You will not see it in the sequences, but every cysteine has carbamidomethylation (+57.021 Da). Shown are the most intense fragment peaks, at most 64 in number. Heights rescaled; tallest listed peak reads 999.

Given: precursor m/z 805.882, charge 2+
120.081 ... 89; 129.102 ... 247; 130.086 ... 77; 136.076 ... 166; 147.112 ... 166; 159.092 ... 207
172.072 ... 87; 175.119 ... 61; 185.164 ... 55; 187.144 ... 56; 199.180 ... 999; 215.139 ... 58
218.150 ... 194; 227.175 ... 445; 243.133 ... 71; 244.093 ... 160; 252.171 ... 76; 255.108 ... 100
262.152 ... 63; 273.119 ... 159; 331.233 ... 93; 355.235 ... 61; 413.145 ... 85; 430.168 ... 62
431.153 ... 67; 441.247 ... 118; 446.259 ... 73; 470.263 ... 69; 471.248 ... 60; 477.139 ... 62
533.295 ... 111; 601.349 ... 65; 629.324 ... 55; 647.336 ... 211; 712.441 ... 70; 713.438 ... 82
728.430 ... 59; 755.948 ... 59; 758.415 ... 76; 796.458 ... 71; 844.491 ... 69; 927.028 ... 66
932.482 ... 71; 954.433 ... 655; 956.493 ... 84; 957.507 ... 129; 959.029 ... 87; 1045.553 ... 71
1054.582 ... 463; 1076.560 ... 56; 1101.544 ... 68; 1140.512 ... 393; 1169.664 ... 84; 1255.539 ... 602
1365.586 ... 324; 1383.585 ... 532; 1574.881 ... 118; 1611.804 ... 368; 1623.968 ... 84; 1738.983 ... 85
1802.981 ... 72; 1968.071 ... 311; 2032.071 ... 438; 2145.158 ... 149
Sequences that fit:
#1 LIQDWFCNSDIAK at M+1 | 0.90
Chemical formula: C72H108N18O22S
Calculated monoisotopic mass: 1608.7606 Da
Intensity explained: 56%
Precursor neutral mass: 1609.749 Da (M+1 peak)
Stretches of unproven order: F6-C7
Identified fragments: 120.08 (F immonium) | 129.10 (y1-H2O) | 130.09 (y1-NH3) | 147.11 (y1) | 159.09 (W immonium) | 199.18 (a2) | 218.15 (y2) | 227.18 (b2) | 244.09 (internal-QD) | 331.23 (y3) | 355.24 (b3) | 430.17 (internal-QDW) | 446.26 (y4) | 470.26 (b4) | 477.14 (internal-CNSD) | 533.30 (y5) | 629.32 (y6-H2O) | 647.34 (y6) | 954.43 (y8) | 1140.51 (y9) | 1255.54 (y10) | 1365.59 (y11-H2O) | 1383.59 (y11)

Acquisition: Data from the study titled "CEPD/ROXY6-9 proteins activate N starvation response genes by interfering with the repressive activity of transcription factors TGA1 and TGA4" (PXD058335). Sample source (organism): Arabidopsis thaliana. The sample: strain: Col-0; material: root; treatment: biotin 150 µM, 1 h; extract: streptavidin pull-down of biotinylated proteins. Proteins were subjected to digestion with trypsin. The instrument was Q Exactive HF. These are deconvoluted peaks, so an ion of higher charge, the precursor included, can appear at its 1+ m/z.